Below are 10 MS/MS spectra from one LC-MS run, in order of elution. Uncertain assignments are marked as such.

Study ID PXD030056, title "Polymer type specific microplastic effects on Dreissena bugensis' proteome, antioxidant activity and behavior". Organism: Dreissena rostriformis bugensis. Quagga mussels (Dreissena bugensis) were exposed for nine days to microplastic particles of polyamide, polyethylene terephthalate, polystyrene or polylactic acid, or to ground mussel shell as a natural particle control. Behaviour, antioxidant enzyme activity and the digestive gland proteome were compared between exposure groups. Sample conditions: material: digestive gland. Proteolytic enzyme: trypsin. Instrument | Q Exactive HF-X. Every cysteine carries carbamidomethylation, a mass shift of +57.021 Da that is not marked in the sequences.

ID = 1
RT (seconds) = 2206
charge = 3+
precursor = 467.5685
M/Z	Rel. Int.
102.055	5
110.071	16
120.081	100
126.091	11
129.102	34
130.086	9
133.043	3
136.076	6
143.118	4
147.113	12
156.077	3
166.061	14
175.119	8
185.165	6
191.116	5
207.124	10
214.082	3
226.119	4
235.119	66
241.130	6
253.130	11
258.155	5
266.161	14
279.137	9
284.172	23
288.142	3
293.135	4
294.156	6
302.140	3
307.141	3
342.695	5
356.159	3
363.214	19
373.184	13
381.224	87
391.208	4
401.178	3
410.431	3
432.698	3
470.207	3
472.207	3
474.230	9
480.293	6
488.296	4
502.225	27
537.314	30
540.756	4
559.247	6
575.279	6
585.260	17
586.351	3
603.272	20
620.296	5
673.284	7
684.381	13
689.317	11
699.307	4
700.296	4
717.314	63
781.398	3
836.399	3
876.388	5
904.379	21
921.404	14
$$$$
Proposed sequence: TRDETNFGVPHK
Probability correct: 0.99
Fragment matches:
ion	m/z
immonium E	102.055
immonium H	110.071
immonium F	120.081
y1-H2O	129.102
y1-NH3	130.086
y1	147.113
y3^2	191.116
int PH-CO	207.124
int PH	235.119
b2-NH3	241.130
b2	258.155
y2-H2O	266.161
y2	284.172
b5-H2O^2	293.135
b5^2	302.140
y6^2	342.695
b3-NH3	356.159
y3-H2O	363.214
b3	373.184
y3	381.224
int GVPH	391.208
int RDE	401.178
b7^2	432.698
a4	474.230
y4	480.293
b4	502.225
y5	537.314
a5	575.279
b5-H2O	585.260
b5	603.272
y6	684.381
a6	689.317
b6-H2O	699.307
b6-NH3	700.296
b6	717.314
y7-NH3	781.398
b8-NH3	904.379
b8	921.404

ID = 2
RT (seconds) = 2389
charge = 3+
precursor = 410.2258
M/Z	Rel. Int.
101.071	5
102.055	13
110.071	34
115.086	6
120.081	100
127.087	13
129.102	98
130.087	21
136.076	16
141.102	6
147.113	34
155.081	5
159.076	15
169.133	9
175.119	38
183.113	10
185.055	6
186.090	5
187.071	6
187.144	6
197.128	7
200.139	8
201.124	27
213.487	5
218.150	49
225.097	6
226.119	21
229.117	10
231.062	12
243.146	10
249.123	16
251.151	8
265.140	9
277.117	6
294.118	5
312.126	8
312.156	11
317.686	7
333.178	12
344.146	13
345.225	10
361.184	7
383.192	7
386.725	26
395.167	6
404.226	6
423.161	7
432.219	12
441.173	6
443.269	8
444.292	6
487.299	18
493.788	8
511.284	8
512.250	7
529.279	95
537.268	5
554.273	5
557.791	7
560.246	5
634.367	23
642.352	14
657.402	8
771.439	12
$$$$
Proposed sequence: IDDLNKPVDAK as its M+1 isotope
Probability correct: 0.99
Fragment matches:
ion	m/z
y1-H2O	129.102
y1-NH3	130.087
y1	147.113
y2-H2O	200.139
a2	201.124
y2	218.150
b2	229.117
y3	333.178
b3	344.146
y5-H2O	511.284
y10^2	557.791
y7	771.439

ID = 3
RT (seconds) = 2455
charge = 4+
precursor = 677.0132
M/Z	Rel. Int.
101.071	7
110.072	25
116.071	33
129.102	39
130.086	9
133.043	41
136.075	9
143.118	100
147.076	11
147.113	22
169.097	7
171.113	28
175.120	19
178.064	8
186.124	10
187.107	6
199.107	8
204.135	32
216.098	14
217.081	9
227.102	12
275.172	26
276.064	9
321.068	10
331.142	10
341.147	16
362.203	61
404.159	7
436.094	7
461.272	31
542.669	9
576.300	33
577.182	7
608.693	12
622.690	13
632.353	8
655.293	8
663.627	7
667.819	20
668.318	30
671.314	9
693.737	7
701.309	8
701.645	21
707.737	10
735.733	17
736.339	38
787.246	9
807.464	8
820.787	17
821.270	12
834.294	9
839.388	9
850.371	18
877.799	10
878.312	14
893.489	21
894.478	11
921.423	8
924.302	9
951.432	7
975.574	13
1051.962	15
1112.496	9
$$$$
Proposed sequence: AVCCDDHVHCCPENTNCDVSAGK
Probability correct: 0.75
Fragment matches:
ion	m/z
immonium H	110.072
y1-H2O	129.102
y1-NH3	130.086
immonium C(cam)	133.043
a2	143.118
y1	147.113
b2	171.113
y2-H2O	186.124
y2-NH3	187.107
int PE-CO	199.107
y2	204.135
int NT	216.098
int PE	227.102
y3	275.172
int CD	276.064
int CC	321.068
b3	331.142
int PEN	341.147
y4	362.203
int CCD	436.094
y5	461.272
y6	576.300
b11^2	707.737
y7	736.339
b13^2	820.787
y8	850.371
b14^2	877.799
y9	951.432

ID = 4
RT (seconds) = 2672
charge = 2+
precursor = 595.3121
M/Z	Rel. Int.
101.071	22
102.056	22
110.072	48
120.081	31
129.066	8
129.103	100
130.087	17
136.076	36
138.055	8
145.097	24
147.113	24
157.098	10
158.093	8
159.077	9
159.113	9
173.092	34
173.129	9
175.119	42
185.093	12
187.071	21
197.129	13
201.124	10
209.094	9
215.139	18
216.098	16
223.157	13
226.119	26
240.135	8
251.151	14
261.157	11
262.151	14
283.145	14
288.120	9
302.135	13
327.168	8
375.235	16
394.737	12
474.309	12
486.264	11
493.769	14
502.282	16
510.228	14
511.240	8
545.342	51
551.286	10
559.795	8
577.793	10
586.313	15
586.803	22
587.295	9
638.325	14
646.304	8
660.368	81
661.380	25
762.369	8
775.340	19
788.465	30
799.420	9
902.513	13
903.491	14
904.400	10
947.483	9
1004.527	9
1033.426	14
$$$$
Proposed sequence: ADTNKDAVISR
Probability correct: 0.99
Fragment matches:
ion	m/z
y1-NH3	158.093
a2	159.077
y1	175.119
b2	187.071
y2	262.151
b3	288.120
y3	375.235
y7^2	394.737
y4	474.309
y9-NH3^2	493.769
y9^2	502.282
y5	545.342
y10-NH3^2	551.286
y10^2	559.795
precursor-H2O^2	586.313
precursor-NH3^2	586.803
y6	660.368
y7	788.465
y8	902.513

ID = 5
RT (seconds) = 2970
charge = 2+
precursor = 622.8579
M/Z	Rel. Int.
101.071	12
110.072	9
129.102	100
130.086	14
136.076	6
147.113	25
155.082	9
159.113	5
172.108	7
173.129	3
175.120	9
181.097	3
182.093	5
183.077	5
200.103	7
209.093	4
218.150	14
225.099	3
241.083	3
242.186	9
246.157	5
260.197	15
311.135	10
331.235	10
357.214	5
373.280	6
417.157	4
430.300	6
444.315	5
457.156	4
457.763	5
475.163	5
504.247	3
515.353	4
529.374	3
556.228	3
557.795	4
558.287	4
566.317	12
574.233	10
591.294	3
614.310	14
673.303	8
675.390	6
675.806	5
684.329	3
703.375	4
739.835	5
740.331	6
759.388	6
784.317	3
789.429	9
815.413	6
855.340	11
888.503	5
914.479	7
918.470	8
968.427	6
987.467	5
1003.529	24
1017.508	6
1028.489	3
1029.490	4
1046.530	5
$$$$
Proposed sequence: LKDE[Methyl]SEVVIAK
Probability correct: 0.45
Could also be: LKDESE[Methyl]VVIAK (prob. 0.45)
Fragment matches (first sequence):
ion	m/z
y1-H2O	129.102
y1-NH3	130.086
y1	147.113
y2	218.150
b2	242.186
y3	331.235
b3	357.214
y4	430.300
y5	529.374
y10-NH3^2	557.795
y10^2	566.317
b7	815.413
y8	888.503
b8	914.479
y9	1003.529

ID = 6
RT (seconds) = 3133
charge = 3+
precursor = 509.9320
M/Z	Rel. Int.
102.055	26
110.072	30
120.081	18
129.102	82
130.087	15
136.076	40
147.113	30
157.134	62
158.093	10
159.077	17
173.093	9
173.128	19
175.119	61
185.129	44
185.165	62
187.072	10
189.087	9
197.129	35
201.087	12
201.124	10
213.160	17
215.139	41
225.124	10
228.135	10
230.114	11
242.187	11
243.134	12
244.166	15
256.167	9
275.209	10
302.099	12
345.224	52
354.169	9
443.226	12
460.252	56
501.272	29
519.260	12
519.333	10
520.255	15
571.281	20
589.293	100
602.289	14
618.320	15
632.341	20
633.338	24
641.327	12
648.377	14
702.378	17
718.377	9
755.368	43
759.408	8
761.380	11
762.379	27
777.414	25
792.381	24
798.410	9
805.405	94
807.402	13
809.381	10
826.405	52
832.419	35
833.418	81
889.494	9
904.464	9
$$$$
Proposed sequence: KGPEATGNALEN[Deamidated]GLR
Probability correct: 0.99
Fragment matches:
ion	m/z
immonium E	102.055
y1-NH3	158.093
y1	175.119
int ATG	230.114
int EN[Deamidated]G	302.099
y3	345.224
y4-NH3	443.226
y4	460.252
y5-H2O	571.281
y5	589.293
b7	641.327
y6	702.378
b8	755.368
a9	798.410
b9-NH3	809.381
b9	826.405

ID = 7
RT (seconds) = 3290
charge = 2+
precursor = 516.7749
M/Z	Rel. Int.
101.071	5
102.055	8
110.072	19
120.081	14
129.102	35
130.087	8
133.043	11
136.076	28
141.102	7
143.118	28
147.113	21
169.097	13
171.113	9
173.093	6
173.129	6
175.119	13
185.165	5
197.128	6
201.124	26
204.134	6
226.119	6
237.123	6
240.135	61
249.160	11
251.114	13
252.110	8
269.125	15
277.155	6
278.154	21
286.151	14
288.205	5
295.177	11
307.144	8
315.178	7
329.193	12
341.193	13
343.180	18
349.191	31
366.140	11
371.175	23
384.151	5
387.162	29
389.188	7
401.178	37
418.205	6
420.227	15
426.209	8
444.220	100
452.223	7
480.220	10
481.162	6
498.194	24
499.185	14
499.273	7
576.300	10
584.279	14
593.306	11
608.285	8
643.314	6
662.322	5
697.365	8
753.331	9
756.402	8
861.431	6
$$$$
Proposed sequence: GLDGLTAEQK as its M+1 isotope
Probability correct: 0.50
Fragment matches:
ion	m/z
immonium Q	101.071
immonium E	102.055
y1-H2O	129.102
y1-NH3	130.087
a2	143.118
y1	147.113
b2	171.113
y5	576.300
y8	861.431

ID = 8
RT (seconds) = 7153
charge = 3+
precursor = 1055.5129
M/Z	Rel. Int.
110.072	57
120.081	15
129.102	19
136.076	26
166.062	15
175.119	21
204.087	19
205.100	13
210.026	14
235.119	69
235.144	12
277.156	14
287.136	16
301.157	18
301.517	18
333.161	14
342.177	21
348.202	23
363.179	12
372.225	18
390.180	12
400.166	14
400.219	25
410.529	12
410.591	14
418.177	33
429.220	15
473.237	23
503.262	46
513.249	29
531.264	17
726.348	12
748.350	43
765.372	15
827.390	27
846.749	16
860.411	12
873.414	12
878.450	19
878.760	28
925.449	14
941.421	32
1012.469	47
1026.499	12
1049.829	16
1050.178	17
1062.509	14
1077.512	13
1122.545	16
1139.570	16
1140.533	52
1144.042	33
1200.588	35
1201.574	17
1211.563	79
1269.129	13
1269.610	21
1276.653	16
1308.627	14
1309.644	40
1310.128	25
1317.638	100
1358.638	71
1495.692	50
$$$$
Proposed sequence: MTGAGIPHIYNTAQTLHFAQANGLMYMGR
Probability correct: 0.99
Fragment matches:
ion	m/z
immonium H	110.072
immonium F	120.081
immonium Y	136.076
y1	175.119
a2	205.100
int PH	235.119
int IY	277.156
int NTA	287.136
int IPH	348.202
y3	363.179
a5	390.180
b5-H2O	400.166
b5	418.177
a6	503.262
b6-H2O	513.249
b6	531.264
y13^2	748.350
b8	765.372
y7	827.390
b9	878.450
y8	941.421
y9	1012.469
precursor-NH3^3	1049.829
y19^2	1062.509
y10	1140.533
y20^2	1144.042
y21^2	1200.588
y11	1211.563
y22^2	1269.129
y23-H2O^2	1308.627
b13-H2O	1309.644
y23^2	1317.638
y12	1358.638
y13	1495.692

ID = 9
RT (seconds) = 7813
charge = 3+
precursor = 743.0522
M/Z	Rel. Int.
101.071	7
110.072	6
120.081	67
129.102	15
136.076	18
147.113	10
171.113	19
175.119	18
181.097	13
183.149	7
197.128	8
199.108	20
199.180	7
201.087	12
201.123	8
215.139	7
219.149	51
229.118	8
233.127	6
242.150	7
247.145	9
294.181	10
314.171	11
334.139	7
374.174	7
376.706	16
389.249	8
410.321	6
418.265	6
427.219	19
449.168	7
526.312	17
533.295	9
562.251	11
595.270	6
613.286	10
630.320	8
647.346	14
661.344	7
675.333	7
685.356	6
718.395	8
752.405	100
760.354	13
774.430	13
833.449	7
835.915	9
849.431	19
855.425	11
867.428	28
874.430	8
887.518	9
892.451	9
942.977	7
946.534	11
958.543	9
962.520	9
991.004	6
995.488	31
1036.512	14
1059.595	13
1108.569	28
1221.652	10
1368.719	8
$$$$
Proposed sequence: KYLQNPYEIN[Deamidated]LMDELTLK as its M+1 isotope
Probability correct: 0.80
Could also be: KYLQNPYEINLMDELTLK as its M+2 isotope (prob. 0.10)
Fragment matches (first sequence):
ion	m/z
immonium Q	101.071
y1-H2O	129.102
immonium Y	136.076
y1	147.113
b5-NH3	630.320
b5	647.346
y6	718.395
y7	849.431
y8	962.520
b8	1036.512

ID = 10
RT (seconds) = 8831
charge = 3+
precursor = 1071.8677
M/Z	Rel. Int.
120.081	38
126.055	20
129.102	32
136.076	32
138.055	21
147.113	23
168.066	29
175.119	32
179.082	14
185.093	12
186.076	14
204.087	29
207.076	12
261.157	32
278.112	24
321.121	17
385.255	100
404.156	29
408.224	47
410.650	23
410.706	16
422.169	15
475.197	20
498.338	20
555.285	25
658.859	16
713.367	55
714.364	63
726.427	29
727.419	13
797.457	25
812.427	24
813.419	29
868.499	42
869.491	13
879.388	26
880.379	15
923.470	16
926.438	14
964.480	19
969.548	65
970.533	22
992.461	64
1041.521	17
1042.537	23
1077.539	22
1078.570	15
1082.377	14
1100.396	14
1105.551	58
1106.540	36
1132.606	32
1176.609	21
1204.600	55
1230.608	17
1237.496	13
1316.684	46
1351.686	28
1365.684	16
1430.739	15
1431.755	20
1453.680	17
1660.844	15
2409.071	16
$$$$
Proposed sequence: SRGFMDNALLVFTTDNGGPSYTAANNLPLR as its M+1 isotope
Probability correct: 0.85
Could also be: SRGFMDNALLVFTTDN[Deamidated]GGPSYTAANNLPLR (prob. 0.10)
Fragment matches (first sequence):
ion	m/z
immonium F	120.081
immonium Y	136.076
y1	175.119
int PS	185.093
y3	385.255
y4	498.338
y12^2	658.859
y6	726.427
y7	797.457
y8	868.499
b8	879.388
y9	969.548
b9	992.461
b10	1105.551
y10	1132.606
b11	1204.600
y12	1316.684
b12	1351.686
y14	1430.739